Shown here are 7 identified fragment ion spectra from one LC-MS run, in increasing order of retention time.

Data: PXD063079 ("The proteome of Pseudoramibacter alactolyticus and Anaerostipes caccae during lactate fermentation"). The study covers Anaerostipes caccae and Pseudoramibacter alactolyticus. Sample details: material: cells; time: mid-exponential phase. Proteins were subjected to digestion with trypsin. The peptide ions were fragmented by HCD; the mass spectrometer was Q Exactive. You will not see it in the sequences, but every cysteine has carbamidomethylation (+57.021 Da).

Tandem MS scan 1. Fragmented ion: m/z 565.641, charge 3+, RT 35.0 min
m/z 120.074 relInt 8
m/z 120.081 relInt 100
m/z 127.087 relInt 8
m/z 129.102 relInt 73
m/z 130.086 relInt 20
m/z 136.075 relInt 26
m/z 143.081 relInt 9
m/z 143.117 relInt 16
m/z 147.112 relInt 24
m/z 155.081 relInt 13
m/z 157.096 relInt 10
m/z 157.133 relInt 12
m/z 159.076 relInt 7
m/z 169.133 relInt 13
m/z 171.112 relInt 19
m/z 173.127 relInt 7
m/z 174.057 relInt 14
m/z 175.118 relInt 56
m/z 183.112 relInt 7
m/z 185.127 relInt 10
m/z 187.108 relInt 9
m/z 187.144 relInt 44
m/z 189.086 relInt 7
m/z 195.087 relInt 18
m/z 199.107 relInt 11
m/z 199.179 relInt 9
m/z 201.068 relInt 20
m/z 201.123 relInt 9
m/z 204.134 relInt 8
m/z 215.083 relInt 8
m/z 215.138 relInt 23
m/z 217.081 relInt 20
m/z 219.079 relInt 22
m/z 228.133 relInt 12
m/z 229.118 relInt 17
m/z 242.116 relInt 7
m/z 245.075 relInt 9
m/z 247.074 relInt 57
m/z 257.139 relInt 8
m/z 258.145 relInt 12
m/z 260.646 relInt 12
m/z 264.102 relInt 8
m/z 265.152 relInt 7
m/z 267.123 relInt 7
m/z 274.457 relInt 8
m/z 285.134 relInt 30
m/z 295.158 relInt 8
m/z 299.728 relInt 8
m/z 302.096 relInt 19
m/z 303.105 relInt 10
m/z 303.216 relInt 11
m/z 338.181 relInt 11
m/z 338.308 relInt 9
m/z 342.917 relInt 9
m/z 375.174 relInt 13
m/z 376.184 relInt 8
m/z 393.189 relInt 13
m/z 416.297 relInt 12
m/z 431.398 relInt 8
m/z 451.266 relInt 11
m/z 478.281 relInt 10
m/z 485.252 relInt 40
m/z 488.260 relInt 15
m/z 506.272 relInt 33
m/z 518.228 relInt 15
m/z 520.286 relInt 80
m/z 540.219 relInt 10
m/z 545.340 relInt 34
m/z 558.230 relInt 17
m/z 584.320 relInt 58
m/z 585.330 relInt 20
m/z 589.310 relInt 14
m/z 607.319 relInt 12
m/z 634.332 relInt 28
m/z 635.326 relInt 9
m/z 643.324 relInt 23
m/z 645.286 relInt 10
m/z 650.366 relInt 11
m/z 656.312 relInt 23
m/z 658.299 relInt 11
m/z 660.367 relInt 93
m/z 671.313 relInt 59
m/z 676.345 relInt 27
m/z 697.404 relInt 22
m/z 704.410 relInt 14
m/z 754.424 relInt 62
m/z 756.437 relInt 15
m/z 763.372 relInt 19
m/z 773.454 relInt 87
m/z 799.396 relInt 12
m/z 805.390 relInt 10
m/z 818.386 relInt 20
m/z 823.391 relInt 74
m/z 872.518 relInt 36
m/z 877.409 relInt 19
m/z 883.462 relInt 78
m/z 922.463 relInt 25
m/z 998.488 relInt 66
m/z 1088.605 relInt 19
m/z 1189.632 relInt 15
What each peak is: 175.118 -> y1; 195.087 -> b2; 295.158 -> b6-H2O++; 303.216 -> y2; 375.174 -> b4-H2O; 393.189 -> b4; 416.297 -> y3; 488.260 -> b5-H2O; 506.272 -> b5; 545.340 -> y4; 589.310 -> b6-H2O; 607.319 -> b6; 660.367 -> y5; 676.345 -> b7-H2O; 773.454 -> y6; 805.390 -> b8-H2O; 823.391 -> b8; 872.518 -> y7; 922.463 -> b9; 1088.605 -> y9; 1189.632 -> y10
Ranking:
- HGPTITSEVLDEIKR 99%
Chemical formula: C73H123N21O25
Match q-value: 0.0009
From protein: DNA-directed RNA polymerase subunit beta' (rpoC, E6MHM8)
Position in protein: 628-642

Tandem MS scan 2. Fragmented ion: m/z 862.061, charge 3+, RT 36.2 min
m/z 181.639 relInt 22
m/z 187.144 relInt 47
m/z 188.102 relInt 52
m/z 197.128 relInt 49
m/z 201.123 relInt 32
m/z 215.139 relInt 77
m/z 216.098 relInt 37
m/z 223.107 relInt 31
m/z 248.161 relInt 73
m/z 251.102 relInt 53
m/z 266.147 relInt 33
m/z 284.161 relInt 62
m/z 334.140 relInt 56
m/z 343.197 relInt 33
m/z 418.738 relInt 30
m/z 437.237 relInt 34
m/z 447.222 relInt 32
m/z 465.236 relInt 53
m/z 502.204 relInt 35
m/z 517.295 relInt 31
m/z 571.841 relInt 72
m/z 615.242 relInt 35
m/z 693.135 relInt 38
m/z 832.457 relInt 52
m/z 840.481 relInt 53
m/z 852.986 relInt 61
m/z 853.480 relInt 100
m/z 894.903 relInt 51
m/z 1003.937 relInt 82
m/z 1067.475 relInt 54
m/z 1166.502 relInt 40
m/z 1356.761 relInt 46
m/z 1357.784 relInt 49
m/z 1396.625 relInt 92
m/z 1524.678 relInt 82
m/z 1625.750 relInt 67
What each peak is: 187.144 -> a2; 197.128 -> b2-H2O; 201.123 -> internal-IS; 215.139 -> b2; 223.107 -> internal-SY-CO; 248.161 -> y2; 251.102 -> internal-SY; 284.161 -> b3-H2O; 437.237 -> a4; 447.222 -> b4-H2O; 465.236 -> b4; 894.903 -> y16++; 1003.937 -> y18++; 1067.475 -> y9; 1396.625 -> y12; 1524.678 -> y14; 1625.750 -> y15
Ranking:
- ITSYISMYTGATEVCTDKEADTK 90%
Chemical formula: C109H174N26O42S2
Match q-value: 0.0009
From protein: Putative iron-sulfur cluster-binding protein (HMP0721_2473, E6MKD7)
Position in protein: 268-290

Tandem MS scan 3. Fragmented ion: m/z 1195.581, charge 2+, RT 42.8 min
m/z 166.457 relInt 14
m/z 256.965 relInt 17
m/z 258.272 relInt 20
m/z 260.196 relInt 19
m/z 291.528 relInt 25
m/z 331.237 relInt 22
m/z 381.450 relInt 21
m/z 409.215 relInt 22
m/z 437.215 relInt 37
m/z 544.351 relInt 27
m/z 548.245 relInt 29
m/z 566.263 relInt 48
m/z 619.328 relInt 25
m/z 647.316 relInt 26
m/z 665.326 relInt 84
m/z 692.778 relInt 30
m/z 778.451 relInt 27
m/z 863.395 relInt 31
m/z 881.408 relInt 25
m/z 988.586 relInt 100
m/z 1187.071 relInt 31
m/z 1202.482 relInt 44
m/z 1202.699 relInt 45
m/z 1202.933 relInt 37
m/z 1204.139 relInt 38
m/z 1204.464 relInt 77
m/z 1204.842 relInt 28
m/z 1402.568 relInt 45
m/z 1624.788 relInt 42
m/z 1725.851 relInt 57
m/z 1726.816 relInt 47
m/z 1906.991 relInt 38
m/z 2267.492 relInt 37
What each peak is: 260.196 -> y2; 331.237 -> y3; 437.215 -> b4; 544.351 -> y5; 548.245 -> b5-H2O; 566.263 -> b5; 647.316 -> b6-H2O; 665.326 -> b6; 692.778 -> b13-H2O++; 778.451 -> y7; 863.395 -> b8-H2O; 881.408 -> b8; 988.586 -> y9; 1187.071 -> prec-NH3++; 1402.568 -> b13; 1624.788 -> y15; 1725.851 -> y16
Ranking:
- ELGHEVTDFGSDDPIYANVAIK 90%
Chemical formula: C106H160N26O37
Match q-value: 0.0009
From protein: Sugar-phosphate isomerase, RpiB/LacA/LacB family (HMP0721_1692, E6MHY7)
Position in protein: 24-45

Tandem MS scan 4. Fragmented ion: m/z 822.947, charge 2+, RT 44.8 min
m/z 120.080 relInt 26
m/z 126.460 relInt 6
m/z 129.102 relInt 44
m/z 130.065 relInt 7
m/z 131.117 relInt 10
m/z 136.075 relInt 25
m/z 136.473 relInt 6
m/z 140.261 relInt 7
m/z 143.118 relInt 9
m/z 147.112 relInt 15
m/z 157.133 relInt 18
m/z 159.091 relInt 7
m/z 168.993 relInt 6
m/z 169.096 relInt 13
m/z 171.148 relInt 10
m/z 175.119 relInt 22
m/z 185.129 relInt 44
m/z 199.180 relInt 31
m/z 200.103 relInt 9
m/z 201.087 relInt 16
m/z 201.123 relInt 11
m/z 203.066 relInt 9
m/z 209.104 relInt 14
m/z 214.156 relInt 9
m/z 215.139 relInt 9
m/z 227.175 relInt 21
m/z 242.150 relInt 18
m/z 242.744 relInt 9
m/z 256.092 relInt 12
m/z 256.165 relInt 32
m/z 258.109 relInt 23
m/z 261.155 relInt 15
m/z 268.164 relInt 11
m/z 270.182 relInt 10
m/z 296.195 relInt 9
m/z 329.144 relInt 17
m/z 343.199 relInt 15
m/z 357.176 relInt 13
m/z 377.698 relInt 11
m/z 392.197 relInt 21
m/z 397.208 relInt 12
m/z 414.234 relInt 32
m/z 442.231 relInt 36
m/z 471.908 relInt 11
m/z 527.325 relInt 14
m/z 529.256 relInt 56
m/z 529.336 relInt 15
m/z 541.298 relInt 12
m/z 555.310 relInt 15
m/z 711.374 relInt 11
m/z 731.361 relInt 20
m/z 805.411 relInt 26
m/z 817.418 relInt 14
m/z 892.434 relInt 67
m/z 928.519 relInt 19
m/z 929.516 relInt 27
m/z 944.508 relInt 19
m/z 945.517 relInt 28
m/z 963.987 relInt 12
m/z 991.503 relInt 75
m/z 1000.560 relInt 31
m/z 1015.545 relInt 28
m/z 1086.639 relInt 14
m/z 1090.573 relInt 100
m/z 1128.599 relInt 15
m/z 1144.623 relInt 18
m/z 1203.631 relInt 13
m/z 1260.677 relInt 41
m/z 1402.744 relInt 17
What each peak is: 129.102 -> y1-H2O; 136.075 -> immonium Y; 147.112 -> y1; 157.133 -> a2; 185.129 -> b2; 201.087 -> internal-AE; 256.165 -> b3; 258.109 -> internal-AEG; 261.155 -> y3; 270.182 -> internal-GIV; 329.144 -> internal-AAEG; 392.197 -> y4; 414.234 -> a5; 442.231 -> b5; 529.256 -> y5; 555.310 -> b6; 805.411 -> y7; 892.434 -> y8; 991.503 -> y9; 1090.573 -> y10; 1260.677 -> y12
Ranking:
- IAAEGIVVSYIHMGGK 99%
Chemical formula: C74H121N19O21S
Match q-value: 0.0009
From protein: Elongation factor Ts (tsf, E6MFE2)
Position in protein: 55-70

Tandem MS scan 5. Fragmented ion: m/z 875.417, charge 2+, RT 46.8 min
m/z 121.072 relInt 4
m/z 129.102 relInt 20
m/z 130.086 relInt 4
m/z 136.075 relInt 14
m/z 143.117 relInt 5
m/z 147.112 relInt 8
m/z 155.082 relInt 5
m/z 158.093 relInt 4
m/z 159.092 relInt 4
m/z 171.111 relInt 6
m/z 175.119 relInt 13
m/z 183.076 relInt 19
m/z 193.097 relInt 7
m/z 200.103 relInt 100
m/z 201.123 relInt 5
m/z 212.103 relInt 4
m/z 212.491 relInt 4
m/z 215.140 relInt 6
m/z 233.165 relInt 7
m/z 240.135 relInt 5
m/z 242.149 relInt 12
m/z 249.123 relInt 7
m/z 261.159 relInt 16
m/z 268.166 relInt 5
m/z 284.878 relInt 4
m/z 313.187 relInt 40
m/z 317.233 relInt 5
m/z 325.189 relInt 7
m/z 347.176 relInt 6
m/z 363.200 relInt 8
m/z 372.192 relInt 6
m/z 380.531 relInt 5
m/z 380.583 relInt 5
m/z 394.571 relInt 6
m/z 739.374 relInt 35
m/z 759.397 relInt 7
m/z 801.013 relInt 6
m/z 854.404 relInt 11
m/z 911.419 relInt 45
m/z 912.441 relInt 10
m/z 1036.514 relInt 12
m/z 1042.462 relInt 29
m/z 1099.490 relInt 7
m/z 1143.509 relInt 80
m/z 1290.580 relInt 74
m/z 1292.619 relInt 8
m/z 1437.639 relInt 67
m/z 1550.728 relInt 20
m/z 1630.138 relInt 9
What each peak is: 158.093 -> y1-NH3; 175.119 -> y1; 183.076 -> b2-NH3; 200.103 -> b2; 233.165 -> internal-IF-CO; 242.149 -> internal-QI; 249.123 -> internal-FT; 261.159 -> internal-IF; 313.187 -> b3; 363.200 -> y3; 739.374 -> y6; 854.404 -> y7; 911.419 -> y8; 1042.462 -> y9; 1143.509 -> y10; 1290.580 -> y11; 1437.639 -> y12; 1550.728 -> y13
Ranking:
- AQIFFTMGDTQFTSR 99%
Chemical formula: C78H116N20O24S
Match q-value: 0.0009
From protein: Beta sliding clamp (dnaN, E6MIM8)
Position in protein: 221-235

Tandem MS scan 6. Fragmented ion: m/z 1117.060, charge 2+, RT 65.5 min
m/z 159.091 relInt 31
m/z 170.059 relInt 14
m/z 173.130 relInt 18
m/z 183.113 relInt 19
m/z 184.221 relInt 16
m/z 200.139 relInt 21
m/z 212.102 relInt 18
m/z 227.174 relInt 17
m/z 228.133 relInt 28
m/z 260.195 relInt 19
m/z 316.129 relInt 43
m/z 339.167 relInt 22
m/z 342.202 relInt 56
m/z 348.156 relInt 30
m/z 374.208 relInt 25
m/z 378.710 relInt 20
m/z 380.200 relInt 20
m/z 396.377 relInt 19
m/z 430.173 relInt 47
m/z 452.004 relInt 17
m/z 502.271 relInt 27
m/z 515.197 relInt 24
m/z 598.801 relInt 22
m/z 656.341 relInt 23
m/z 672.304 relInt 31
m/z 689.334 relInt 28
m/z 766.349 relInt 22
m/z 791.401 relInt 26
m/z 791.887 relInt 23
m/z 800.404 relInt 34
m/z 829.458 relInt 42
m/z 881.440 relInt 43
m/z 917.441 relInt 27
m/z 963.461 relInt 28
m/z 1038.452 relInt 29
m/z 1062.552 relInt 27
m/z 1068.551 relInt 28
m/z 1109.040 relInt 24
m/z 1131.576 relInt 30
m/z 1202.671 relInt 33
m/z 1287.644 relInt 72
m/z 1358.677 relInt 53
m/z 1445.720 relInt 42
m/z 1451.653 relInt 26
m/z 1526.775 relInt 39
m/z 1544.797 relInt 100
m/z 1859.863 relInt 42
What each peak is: 159.091 -> immonium W; 228.133 -> internal-GVA; 374.208 -> y3; 430.173 -> internal-WEN; 672.304 -> y5-NH3; 689.334 -> y5; 829.458 -> b8; 1131.576 -> b12; 1287.644 -> b14; 1358.677 -> b15; 1445.720 -> b16; 1526.775 -> b17-H2O; 1544.797 -> b17
Ranking:
- KGLASLCVGGGMGVASVWENLQ 90%
Chemical formula: C96H157N27O30S2
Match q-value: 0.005
From protein: Acetyl-CoA acetyltransferase (HMP0721_1667, E6MHW2)
Position in protein: 378-399

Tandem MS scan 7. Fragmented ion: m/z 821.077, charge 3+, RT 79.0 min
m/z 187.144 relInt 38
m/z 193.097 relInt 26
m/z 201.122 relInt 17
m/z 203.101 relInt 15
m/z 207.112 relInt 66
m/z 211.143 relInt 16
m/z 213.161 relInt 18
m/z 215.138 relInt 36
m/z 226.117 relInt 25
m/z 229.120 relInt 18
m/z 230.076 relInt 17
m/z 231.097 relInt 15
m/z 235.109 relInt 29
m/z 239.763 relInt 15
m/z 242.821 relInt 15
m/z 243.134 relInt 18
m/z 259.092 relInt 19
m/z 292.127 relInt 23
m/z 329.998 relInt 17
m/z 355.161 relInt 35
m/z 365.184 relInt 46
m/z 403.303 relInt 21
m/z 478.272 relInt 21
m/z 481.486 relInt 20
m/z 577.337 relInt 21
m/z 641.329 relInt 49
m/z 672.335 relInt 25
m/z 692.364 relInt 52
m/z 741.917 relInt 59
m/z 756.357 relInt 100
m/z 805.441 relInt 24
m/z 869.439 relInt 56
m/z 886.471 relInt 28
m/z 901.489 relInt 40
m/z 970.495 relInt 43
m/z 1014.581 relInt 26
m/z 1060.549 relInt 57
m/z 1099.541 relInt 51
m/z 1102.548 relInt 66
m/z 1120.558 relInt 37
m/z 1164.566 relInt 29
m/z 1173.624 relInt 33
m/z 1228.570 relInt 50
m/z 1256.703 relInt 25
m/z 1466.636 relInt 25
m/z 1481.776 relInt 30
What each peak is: 187.144 -> a2; 201.122 -> y2-NH3; 203.101 -> internal-ET-CO; 215.138 -> b2; 229.120 -> internal-ID; 231.097 -> internal-ET; 243.134 -> internal-IE; 259.092 -> internal-EE; 365.184 -> y3; 478.272 -> y4; 577.337 -> y5-CH4SO; 641.329 -> y5; 672.335 -> b7-H2O; 692.364 -> y6-CH4SO; 756.357 -> y6; 805.441 -> y7-CH4SO; 869.439 -> y7; 886.471 -> b9-H2O; 970.495 -> y8; 1099.541 -> y9; 1102.548 -> b11-H2O; 1120.558 -> b11; 1228.570 -> y10
Ranking:
- ITIAM[Oxidation]GSITDTIEETIDYLM[Oxidation]AK 90%
Chemical formula: C106H177N23O39S2
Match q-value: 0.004
From protein: Pyruvate:ferredoxin oxidoreductase (nifJ, E6MEU9)
Position in protein: 277-298